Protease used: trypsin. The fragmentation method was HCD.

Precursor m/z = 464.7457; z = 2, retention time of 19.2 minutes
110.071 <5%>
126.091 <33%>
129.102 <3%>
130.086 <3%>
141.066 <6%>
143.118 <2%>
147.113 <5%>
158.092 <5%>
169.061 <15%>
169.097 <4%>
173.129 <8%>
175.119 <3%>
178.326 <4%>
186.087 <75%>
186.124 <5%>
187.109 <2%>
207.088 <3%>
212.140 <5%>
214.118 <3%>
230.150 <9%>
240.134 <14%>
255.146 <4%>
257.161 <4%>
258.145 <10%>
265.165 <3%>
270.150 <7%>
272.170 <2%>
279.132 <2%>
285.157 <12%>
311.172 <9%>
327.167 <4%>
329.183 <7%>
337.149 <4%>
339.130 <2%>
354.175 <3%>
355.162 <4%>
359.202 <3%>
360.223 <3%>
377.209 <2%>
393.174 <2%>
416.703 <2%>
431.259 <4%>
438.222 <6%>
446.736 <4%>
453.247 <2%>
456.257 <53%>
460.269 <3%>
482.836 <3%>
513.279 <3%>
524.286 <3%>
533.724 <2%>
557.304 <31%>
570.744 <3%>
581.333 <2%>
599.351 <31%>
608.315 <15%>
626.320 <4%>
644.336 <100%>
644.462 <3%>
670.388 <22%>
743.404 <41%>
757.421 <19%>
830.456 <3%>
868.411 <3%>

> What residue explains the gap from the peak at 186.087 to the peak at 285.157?
Between the peaks lies a gap of 99.070, matching valine (V), for which the residue mass is 99.068.

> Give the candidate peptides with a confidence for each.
{"ANVSTPSPR": "99%"}

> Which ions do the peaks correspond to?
[(175.119, "y_1+"), (272.170, "y_2+"), (359.202, "y_3+"), (456.257, "y_4+"), (557.304, "y_5+"), (644.336, "y_6+"), (743.404, "y_7+"), (186.087, "b_2+"), (285.157, "b_3+"), (255.146, "y_2-NH3+"), (270.150, "y_5-H2O++"), (626.320, "y_6-H2O+"), (169.061, "b_2-NH3+"), (354.175, "b_4-H2O+"), (355.162, "b_4-NH3+"), (158.092, "a_2+"), (257.161, "a_3+"), (169.097, "VS-H2O internal"), (186.124, "NV-CO internal"), (187.109, "VS internal"), (214.118, "NV internal")]